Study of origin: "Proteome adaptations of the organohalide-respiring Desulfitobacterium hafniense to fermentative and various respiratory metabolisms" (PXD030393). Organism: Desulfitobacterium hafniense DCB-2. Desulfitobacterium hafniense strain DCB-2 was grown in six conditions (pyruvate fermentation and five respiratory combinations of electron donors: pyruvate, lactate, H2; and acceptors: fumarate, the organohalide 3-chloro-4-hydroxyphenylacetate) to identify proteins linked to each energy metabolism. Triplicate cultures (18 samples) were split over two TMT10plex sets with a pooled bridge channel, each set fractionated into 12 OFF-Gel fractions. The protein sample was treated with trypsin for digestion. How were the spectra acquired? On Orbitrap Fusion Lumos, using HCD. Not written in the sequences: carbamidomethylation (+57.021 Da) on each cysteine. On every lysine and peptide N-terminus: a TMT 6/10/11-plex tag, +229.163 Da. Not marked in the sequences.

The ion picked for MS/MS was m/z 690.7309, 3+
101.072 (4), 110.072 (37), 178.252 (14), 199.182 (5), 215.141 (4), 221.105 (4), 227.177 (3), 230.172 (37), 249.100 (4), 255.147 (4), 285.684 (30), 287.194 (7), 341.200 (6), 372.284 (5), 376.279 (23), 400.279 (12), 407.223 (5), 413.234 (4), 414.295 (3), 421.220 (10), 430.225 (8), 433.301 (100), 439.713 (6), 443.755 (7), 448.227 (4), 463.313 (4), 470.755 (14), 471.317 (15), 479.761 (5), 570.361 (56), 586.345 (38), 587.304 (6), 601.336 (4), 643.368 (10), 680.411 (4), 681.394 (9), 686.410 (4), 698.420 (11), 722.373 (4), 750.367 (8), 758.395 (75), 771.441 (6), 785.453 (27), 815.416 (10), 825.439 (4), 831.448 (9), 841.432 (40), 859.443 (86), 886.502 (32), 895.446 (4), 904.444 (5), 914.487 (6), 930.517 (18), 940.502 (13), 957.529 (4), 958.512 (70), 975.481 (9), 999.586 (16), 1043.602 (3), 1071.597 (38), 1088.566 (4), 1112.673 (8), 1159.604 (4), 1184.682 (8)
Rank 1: GLADGDTVLLTSQHGK
Posterior probability: 0.99
Modifications: only the fixed ones | Molecular formula: C84[13C]8H154N22[15N]2O29 | Calculated monoisotopic mass: 2069.1523 Da | Cleavages seen: 15 of 15 | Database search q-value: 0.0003 | Order not fixed by the main ion series: none
Peak annotations: 376.28 -> y1 | 433.30 -> y2 | 570.36 -> y3 | 285.68 -> y3++ | 698.42 -> y4 | 785.45 -> y5 | 886.50 -> y6 | 443.76 -> y6++ | 999.59 -> y7 | 1112.67 -> y8 | 287.19 -> b1 | 400.28 -> b2 | 471.32 -> b3 | 586.35 -> b4 | 643.37 -> b5 | 758.40 -> b6 | 859.44 -> b7 | 958.51 -> b8 | 1071.60 -> b9 | 1184.68 -> b10 | 680.41 -> y4-H2O | 681.39 -> y4-NH3 | 341.20 -> y4-NH3++ | 841.43 -> b7-H2O | 940.50 -> b8-H2O | 372.28 -> a2 | 831.45 -> a7 | 930.52 -> a8 | 1043.60 -> a9 | 199.18 -> internal-LL-CO | 215.14 -> internal-LT | 227.18 -> internal-LL | 101.07 -> imm(Q) | 110.07 -> imm(H) | 230.17 -> cleaved tag